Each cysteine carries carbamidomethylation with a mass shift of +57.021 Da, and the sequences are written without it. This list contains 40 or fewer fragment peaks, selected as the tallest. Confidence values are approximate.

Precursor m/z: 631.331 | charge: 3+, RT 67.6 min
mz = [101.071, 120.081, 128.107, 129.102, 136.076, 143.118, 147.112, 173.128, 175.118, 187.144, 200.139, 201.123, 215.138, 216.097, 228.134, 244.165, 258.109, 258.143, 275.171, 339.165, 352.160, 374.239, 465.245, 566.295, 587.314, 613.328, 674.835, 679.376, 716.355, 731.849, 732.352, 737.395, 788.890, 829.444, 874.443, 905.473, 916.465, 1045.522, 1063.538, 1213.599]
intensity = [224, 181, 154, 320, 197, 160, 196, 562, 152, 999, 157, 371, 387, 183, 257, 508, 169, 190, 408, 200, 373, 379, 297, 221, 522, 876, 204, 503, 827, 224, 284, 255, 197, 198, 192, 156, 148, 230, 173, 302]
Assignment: TLVDHIPEASLESQQPK
Match confidence: very strong, 99%
Modifications: none | Monoisotopic mass: 1890.9687 Da | Bond coverage: 10 of 16 | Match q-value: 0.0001 | Residues whose order the peaks leave open: T1-L2, V3-H5, P7-E8, S13-Q15
Marked peaks: 147.11 (y1); 244.17 (y2); 587.31 (y5); 716.36 (y6); 829.44 (y7); 916.47 (y8); 1213.60 (y11); 215.14 (b2); 566.30 (b5); 679.38 (b6); 905.47 (b8); 1063.54 (b10); 129.10 (y1-H2O); 1045.52 (b10-H2O); 187.14 (a2); 173.13 (int(SL-CO)); 201.12 (int(SL)); 216.10 (int(SQ)); 352.16 (int(VDH)); 465.25 (int(LVDH)); 101.07 (imm. Q)

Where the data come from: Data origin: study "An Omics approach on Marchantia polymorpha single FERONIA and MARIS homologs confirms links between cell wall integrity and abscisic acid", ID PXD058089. Sampled organism(s): Marchantia polymorpha. Conditions of this sample: run type: fraction series; material: thallus with rhizoids; pooled conditions: Tak-1, Tak-2, Mpfer-1, Mpmri-1; extract: strong cation exchange fractionation; fraction: SCX fraction 7. The sample was digested using trypsin. Spectra were acquired by HCD fragmentation; the instrument was Q Exactive Plus.